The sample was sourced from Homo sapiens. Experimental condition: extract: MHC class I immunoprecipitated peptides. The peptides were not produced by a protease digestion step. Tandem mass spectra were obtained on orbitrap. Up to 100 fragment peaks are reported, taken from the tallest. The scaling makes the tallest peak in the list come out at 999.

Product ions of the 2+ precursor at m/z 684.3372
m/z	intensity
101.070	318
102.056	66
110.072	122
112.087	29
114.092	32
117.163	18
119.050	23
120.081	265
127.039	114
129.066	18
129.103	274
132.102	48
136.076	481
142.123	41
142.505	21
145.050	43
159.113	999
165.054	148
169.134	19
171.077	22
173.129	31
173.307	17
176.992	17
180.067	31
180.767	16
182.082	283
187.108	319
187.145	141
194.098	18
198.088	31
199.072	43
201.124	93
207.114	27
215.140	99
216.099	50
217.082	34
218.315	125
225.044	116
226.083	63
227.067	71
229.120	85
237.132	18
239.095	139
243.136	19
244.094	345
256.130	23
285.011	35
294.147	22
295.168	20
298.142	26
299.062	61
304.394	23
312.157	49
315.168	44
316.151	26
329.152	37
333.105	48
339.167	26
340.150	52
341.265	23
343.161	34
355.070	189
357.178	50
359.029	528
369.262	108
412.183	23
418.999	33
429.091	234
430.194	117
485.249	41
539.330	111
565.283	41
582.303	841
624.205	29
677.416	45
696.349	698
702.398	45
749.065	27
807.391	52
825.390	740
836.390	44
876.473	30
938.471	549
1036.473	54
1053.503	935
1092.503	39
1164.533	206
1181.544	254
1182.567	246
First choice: SVQDLENPRFY
P(correct): 0.99
Modifications: none; Molecular formula: C61H90N16O20; Monoisotopic mass: 1366.6517 Da; Cleavages seen: 9 of 10; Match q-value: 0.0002; From protein: DNA mismatch repair protein Mlh3 (MLH3, Q9UHC1); Location: 80-90
Marked peaks: y1+ at 182.082, y2+ at 329.152, y3+ at 485.249, y4+ at 582.303, y5+ at 696.349, y6+ at 825.390, y7+ at 938.471, y8+ at 1053.503, y9+ at 1181.544, b2+ at 187.108, b3+ at 315.168, b4+ at 430.194, y4-NH3+ at 565.283, y6-H2O+ at 807.391, y8-NH3+ at 1036.473, y9-NH3+ at 1164.533, b3-NH3+ at 298.142, b4-H2O+ at 412.183, a2+ at 159.113, internal DL-CO at 201.124, internal LE-CO at 215.140, internal QD-CO at 216.099, internal DL at 229.120, internal LE at 243.136, internal QD at 244.094, internal VQD at 343.161, internal QDL at 357.178, immonium Q at 101.070, immonium E at 102.056, immonium R-NH3 at 112.087, immonium F at 120.081, immonium Y at 136.076